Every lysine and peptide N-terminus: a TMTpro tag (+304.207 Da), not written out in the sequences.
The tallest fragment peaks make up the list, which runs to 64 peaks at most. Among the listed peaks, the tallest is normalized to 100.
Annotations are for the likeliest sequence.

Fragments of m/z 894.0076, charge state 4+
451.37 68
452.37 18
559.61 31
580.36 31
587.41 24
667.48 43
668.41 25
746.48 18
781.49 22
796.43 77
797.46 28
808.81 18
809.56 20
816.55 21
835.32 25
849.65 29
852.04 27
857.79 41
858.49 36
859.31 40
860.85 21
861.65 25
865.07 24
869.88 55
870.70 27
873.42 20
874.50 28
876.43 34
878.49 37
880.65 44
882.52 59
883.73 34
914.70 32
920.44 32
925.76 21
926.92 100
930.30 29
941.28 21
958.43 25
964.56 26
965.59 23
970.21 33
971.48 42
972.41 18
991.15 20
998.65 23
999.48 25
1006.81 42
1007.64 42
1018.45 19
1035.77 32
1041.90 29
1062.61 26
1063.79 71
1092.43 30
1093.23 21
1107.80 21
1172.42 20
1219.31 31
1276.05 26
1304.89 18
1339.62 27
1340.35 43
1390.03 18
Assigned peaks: y1 at 451.37, y2 at 580.36, y3 at 667.48, y4 at 796.43, y13^2+ at 816.55, y14^2+ at 873.42, y20^2+ at 1172.42, y23^3+ at 876.43, b14^2+ at 858.49, b16^2+ at 971.48, b18^2+ at 1063.79, b21^2+ at 1219.31, b22^2+ at 1276.05, b14-H2O^2+ at 849.65, y1 isotope at 452.37, y3 isotope at 668.41, y4 isotope at 797.46
Candidates:
1) SLEAIELGLGEAQ(+0.98)VILALSSHLGAVESEK	possible, 55%
2) SLEAIELGLGEAQVILALSSHLGAVESEK selected as M+1	unlikely, 15%
The extra dalton could be deamidation or an isotope peak.

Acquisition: The sample material stems from Homo sapiens. Sample conditions: strain: HEK293T; material: cultured cells; extract: AHA-labelled newly synthesized proteins, streptavidin enrichment. Proteolysis: trypsin. Fragment spectra were generated by CID and measured on Orbitrap Fusion Lumos. Fragments were measured at unit resolution, so match them within 0.5 m/z.